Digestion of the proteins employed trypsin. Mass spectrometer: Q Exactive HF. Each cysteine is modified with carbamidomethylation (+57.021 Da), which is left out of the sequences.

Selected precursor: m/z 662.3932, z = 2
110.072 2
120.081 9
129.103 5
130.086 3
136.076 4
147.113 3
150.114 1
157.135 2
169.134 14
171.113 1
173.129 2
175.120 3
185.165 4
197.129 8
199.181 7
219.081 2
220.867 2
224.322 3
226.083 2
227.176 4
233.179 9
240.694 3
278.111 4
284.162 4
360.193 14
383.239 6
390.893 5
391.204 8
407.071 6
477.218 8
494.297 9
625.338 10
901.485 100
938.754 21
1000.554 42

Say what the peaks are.
m/z 901.485: y7
m/z 1000.554: y8
m/z 360.193: internal-PVY
m/z 169.134: internal-PV-CO
m/z 625.338: y5
m/z 494.297: y4
m/z 120.081: imm. F
m/z 197.129: internal-PV
m/z 199.181: a2
m/z 129.103: y1-H2O
m/z 136.076: imm. Y
m/z 227.176: b2
m/z 147.113: y1
m/z 130.086: y1-NH3
m/z 219.081: internal-MS

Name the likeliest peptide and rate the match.
LLPVYIMSLFK [near certain, 99%]